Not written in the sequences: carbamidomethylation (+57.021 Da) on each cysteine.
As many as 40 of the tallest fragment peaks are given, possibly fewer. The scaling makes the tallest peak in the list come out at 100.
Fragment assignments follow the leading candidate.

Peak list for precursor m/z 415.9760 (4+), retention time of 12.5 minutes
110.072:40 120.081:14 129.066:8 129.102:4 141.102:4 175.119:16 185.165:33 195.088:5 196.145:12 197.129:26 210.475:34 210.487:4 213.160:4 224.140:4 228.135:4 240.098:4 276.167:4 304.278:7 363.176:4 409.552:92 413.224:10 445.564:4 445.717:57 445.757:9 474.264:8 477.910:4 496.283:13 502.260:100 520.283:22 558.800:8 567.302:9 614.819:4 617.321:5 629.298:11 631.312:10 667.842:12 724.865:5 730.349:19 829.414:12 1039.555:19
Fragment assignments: 175.119 is y1 +R, 276.167 is y2 +T, 413.224 is y3 +H, 629.298 is y5 +SE, 730.349 is y6 +T, 829.414 is y7 +V, 1039.555 is y9 +PL, 520.283 is y9++, 617.321 is y11++ +GH, 667.842 is y12++ +T, 445.564 is y12+++, 724.865 is y13++ +N, 213.160 is b2 +VL, 185.165 is a2, 110.072 is H immonium
Best candidate: VLNTGHPLVTSEHTR (very strong, 99%)
Modified residues: none; Formula: C71H117N23O23; Precursor error: +3.4 ppm; Cleavages seen: 10 of 14; Organism: Homo sapiens; Precursor neutral mass: 1659.875 Da

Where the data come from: The biological source of the sample is Homo sapiens. Digestion: trypsin. Fragmentation used: HCD.